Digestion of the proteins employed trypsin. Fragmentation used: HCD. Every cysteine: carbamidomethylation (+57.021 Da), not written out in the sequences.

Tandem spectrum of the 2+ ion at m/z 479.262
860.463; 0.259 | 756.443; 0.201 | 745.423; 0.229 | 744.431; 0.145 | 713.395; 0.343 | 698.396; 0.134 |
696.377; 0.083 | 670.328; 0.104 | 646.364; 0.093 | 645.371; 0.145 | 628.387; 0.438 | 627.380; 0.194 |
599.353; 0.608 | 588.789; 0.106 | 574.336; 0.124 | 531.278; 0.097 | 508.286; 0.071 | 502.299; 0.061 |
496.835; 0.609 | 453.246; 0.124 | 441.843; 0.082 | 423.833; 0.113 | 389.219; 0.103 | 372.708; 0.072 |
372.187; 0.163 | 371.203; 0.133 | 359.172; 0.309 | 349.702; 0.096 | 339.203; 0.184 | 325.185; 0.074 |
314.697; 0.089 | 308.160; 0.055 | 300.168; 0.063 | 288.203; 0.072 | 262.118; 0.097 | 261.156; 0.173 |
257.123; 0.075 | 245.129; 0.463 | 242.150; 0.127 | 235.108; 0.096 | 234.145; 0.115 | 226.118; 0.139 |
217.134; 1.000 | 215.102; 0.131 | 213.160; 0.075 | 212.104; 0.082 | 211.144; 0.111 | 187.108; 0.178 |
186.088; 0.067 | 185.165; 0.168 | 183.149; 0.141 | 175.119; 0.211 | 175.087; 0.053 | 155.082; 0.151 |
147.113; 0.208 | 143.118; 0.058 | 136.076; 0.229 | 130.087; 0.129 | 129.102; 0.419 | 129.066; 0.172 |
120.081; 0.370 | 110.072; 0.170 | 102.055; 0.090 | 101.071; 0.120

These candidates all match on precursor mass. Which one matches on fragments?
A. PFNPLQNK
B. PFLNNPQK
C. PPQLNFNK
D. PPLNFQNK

Candidate A: PFNPLQNK.

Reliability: firm, 99%
Peak annotations: 101.071 Imm-Q, 120.081 Imm-F, 129.102 y1-H2O, 130.087 y1-NH3, 147.113 y1, 217.134 a2, 245.129 b2, 261.156 y2, 325.185 internal NPL, 339.203 internal PLQ, 359.172 b3, 371.203 y3-H2O, 372.187 y3-NH3, 389.219 y3, 453.246 internal NPLQ, 502.299 y4, 599.353 y5, 713.395 y6, 860.463 y7